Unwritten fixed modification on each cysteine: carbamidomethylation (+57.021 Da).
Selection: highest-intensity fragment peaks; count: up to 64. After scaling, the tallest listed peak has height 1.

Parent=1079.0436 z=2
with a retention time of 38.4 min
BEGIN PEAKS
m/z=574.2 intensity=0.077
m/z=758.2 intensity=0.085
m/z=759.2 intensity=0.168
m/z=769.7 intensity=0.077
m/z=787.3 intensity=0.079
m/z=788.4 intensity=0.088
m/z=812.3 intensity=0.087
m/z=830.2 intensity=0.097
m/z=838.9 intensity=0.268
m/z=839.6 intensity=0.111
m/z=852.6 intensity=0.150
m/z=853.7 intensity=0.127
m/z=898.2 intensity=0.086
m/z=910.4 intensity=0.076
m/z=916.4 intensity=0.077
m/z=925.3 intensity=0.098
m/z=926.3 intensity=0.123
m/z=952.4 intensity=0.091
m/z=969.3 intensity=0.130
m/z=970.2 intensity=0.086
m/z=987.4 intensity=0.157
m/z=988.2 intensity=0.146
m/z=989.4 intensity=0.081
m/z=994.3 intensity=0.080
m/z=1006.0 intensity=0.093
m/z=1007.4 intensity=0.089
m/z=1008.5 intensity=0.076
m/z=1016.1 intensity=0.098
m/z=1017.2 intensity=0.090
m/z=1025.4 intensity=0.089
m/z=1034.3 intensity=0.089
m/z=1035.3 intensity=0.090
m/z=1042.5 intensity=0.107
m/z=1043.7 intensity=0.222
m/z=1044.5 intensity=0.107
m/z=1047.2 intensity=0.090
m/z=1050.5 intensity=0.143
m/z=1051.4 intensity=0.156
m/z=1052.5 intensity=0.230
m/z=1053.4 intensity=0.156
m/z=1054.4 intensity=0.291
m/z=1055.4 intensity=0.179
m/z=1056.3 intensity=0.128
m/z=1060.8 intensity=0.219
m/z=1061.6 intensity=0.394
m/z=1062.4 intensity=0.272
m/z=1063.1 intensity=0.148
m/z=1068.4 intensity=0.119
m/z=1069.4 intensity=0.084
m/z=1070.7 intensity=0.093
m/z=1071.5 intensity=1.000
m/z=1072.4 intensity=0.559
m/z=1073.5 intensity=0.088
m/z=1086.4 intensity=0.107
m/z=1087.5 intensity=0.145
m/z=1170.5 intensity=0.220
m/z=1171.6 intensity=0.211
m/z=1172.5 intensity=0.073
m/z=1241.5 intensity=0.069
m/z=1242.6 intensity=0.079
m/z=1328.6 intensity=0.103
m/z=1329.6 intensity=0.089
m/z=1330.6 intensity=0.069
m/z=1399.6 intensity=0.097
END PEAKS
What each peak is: y_5 574.2; b_8 758.2; y_7 759.2; b_9-NH3 812.3; b_10-H2O 898.2; b_10 916.4; b_11-H2O 969.3; b_11-H2O M+1 970.2; b_11 987.4; y_21^2 1043.7; y_10-NH3 1054.4; y_10-NH3 M+1 1055.4; b_12-H2O 1068.4; y_10 1071.5; y_10 M+1 1072.4; b_12 1086.4; y_11 1170.5; y_12 1241.5; a_14 1242.6; y_13 1328.6; y_13 M+1 1329.6; y_14 1399.6
Best candidate: AVEAGDQSASAVPSQGQSINIK
How sure: 0.90
PTMs: none
Formula: C89H149N27O35
Calculated monoisotopic mass: 2156.0709 Da
Precursor error: +0.8 ppm
Explained intensity: 43%
Bonds covered: 8 of 21
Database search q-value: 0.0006
Order not shown by the fragments: V2-S8, P13-Q15, G16-Q17, S18-K22

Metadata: Digestion enzyme: trypsin. The fragments were produced by CID. Fragment tolerance: 0.5 m/z.